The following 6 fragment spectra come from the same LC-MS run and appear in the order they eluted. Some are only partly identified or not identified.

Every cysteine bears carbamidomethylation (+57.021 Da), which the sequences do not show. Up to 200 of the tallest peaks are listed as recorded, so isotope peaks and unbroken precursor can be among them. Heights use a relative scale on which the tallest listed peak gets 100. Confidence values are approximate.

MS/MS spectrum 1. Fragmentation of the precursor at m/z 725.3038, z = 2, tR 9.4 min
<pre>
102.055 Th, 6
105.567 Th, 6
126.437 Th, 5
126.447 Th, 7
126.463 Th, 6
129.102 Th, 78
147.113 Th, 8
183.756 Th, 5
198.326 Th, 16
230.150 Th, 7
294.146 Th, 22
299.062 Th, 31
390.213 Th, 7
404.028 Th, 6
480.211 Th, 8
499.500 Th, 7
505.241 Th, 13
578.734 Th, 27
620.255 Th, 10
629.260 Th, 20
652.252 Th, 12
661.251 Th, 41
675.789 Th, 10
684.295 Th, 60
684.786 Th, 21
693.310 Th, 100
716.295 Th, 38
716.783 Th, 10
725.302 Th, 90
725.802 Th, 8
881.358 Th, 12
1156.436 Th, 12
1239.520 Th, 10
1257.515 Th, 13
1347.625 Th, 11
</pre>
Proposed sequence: no confident match

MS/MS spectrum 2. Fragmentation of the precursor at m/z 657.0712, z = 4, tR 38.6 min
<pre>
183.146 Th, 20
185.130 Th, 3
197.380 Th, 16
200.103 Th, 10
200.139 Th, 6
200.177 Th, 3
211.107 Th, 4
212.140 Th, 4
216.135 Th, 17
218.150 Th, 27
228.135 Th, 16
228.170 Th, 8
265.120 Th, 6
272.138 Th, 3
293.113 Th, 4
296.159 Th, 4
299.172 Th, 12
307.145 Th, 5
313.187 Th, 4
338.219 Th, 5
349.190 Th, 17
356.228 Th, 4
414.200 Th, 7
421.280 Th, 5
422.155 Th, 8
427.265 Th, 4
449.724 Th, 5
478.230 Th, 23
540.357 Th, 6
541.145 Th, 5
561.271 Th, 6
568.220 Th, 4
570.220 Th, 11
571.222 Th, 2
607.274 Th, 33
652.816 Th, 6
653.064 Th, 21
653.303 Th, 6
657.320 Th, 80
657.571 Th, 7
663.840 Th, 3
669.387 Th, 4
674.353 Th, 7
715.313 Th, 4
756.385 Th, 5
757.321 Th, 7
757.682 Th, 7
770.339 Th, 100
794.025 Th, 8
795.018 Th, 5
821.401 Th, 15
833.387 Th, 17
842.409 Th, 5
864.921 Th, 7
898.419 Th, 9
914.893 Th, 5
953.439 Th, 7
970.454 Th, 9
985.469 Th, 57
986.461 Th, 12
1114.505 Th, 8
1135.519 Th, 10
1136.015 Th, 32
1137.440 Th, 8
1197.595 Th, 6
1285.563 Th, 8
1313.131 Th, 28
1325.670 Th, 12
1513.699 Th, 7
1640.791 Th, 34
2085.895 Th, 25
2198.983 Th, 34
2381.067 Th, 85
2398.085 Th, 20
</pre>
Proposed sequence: no confident match

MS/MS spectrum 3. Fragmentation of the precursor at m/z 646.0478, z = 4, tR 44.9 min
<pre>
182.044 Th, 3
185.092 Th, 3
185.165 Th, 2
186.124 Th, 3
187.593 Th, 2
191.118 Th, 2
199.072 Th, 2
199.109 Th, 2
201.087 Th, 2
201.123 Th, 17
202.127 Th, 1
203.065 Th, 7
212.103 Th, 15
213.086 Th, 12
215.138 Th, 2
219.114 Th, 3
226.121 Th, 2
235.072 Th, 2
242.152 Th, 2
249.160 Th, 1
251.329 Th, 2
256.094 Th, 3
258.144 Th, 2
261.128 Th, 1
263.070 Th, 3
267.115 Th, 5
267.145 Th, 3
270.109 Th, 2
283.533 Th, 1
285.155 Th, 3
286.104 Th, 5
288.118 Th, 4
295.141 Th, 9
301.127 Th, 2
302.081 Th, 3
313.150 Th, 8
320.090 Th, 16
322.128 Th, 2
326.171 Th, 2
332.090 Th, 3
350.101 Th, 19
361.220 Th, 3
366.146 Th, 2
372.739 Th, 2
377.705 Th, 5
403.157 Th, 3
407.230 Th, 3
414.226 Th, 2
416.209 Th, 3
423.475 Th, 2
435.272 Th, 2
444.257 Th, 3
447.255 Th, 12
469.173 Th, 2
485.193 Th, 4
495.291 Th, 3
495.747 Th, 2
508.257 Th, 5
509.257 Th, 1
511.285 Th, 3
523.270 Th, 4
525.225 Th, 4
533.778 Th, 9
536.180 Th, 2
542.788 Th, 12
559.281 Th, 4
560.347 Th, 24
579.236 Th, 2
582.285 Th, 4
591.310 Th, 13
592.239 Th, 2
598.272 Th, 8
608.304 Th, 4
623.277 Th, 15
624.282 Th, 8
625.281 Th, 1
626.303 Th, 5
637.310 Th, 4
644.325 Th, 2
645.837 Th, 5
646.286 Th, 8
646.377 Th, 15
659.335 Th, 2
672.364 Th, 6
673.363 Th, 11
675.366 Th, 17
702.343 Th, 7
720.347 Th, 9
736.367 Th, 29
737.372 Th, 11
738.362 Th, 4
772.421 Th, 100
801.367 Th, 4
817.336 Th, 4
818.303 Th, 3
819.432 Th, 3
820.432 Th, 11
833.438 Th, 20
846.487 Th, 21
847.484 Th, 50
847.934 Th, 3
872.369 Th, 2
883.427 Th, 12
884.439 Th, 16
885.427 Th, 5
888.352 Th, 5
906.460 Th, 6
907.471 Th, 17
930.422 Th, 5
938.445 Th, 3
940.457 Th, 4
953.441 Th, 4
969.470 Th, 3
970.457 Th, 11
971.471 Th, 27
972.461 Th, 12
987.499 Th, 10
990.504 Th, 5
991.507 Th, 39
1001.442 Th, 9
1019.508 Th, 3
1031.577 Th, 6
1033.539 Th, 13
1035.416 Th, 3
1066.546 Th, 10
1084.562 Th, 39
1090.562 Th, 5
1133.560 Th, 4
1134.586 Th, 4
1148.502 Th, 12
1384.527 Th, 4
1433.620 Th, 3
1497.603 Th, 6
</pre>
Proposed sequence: not identified
Seems to contain ions of: DGM[Oxidation]SFLDM[Oxidation]SVR (2+), giving 320.09 b3, 361.22 y3, 508.26 y4, 623.28 y5, 736.37 y6

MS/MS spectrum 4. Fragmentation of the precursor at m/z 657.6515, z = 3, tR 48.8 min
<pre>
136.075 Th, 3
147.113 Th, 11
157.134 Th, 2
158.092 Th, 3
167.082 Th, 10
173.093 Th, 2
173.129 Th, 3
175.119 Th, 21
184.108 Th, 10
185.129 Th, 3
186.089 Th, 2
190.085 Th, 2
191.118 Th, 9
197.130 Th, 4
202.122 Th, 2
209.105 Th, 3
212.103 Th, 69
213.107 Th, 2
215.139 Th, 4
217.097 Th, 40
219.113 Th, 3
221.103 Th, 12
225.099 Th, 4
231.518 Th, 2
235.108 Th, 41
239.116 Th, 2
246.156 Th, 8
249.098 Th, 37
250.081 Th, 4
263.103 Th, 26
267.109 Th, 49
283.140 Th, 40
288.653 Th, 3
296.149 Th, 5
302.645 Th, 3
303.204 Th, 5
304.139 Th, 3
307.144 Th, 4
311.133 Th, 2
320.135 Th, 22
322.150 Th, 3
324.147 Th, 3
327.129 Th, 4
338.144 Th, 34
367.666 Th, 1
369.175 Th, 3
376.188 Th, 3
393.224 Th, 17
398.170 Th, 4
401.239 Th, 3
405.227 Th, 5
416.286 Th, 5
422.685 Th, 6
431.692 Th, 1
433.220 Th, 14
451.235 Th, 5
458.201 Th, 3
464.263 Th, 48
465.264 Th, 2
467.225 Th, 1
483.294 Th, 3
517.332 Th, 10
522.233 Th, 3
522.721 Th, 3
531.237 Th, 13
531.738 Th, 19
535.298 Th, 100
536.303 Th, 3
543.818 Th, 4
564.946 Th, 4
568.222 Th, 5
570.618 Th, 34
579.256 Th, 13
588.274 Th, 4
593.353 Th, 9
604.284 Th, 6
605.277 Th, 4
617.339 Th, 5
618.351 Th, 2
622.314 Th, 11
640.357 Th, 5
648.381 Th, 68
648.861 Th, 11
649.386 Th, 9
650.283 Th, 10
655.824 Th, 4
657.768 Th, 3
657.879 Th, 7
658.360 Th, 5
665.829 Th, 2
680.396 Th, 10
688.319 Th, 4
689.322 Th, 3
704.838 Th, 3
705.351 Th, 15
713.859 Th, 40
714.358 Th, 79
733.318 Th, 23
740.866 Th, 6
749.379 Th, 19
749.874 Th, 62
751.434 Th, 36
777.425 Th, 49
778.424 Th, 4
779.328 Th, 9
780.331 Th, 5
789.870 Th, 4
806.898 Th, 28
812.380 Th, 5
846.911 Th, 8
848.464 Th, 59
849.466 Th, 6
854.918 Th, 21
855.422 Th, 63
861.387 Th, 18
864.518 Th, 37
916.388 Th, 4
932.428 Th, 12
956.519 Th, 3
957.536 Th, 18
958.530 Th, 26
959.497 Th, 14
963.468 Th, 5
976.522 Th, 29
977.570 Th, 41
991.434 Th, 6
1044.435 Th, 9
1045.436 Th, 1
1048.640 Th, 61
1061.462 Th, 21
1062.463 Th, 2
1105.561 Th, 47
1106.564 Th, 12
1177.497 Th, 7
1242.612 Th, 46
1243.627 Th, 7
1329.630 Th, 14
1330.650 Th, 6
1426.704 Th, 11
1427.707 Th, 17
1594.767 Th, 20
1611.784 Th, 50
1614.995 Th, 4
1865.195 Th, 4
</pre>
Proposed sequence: none found
Seems to contain ions of: EHALLAYTLGVK (2+), giving 147.11 y1, 267.11 b2, 303.20 y3, 338.14 b3, 416.29 y4, 517.33 y5, 680.40 y6, 751.43 y7, 864.52 y8, 1048.64 y10

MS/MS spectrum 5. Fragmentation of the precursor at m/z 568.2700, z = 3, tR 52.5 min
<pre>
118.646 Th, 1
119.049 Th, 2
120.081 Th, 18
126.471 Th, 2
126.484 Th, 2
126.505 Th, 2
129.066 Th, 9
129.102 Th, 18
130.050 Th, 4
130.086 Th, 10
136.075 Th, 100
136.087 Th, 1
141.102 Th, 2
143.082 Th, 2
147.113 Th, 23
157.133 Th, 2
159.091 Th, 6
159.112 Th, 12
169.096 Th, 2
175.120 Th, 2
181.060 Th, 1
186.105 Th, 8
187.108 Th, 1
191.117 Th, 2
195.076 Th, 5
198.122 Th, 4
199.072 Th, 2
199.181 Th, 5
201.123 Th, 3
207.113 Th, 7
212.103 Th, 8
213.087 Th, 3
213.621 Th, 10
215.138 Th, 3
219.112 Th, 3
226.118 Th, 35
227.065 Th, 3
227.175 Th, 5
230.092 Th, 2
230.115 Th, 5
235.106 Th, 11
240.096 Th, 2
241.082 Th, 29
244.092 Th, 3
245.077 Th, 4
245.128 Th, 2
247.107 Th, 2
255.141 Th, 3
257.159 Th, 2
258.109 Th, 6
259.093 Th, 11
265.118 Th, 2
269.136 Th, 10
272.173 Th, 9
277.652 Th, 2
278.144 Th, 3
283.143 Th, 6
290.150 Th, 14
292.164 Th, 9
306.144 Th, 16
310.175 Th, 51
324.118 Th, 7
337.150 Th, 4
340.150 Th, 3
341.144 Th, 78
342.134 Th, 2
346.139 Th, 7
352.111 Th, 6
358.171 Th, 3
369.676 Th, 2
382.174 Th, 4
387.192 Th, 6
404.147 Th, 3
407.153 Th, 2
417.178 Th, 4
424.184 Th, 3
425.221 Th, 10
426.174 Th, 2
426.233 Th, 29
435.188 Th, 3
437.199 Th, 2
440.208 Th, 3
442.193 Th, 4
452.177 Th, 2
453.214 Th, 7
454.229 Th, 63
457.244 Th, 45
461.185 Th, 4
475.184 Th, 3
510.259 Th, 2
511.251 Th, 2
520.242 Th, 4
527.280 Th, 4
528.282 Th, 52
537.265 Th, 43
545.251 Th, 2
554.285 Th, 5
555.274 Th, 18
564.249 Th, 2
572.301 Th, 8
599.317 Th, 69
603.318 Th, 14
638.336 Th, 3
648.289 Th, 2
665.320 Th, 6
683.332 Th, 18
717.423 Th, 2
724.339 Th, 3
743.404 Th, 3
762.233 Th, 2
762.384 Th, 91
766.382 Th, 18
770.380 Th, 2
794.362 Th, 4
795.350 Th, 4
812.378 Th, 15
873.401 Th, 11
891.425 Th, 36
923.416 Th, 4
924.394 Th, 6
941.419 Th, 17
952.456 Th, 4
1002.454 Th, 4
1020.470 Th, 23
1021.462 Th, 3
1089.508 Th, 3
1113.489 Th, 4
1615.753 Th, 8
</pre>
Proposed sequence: no reliable match

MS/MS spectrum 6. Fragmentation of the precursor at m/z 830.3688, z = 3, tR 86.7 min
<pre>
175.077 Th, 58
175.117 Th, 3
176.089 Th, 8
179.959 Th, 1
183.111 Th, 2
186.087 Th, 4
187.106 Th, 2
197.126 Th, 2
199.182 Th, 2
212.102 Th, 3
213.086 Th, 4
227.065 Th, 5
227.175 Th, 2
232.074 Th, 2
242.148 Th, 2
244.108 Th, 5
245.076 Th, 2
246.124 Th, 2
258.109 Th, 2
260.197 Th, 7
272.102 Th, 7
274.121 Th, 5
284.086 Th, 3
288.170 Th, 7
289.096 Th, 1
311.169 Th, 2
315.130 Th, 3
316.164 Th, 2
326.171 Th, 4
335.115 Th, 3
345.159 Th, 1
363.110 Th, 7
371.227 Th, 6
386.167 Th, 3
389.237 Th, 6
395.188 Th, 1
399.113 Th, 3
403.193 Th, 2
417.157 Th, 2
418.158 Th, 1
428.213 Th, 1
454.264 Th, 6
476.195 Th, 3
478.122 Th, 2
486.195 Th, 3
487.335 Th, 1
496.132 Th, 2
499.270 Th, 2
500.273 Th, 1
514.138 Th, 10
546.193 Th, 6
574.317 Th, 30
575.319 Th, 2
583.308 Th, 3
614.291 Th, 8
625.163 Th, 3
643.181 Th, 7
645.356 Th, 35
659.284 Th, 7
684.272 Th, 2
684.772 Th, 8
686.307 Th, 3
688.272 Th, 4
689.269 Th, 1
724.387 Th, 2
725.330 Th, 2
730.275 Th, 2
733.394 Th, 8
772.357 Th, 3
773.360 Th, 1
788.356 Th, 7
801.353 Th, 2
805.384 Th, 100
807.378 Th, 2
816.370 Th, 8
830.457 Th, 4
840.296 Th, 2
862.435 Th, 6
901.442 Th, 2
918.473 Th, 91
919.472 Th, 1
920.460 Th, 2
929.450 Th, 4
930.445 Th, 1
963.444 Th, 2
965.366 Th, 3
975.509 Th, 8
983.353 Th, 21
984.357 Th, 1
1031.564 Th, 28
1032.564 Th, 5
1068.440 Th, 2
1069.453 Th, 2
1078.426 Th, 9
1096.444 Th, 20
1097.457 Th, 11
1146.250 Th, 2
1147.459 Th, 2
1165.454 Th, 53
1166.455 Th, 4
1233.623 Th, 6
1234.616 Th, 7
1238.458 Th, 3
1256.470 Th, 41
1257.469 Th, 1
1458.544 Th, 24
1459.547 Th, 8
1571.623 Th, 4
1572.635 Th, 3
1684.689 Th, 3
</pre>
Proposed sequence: no peptide assigned

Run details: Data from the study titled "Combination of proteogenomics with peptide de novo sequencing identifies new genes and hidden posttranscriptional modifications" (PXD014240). The sample derives from Sordaria macrospora. Recorded for this sample: strain: R19027 (wild type); genotype: wild type; genome: PRJNA391581; material: mycelium; time: 7 days; medium: BMM liquid medium; method: trypsin digestion, pH 8. enzyme=trypsin.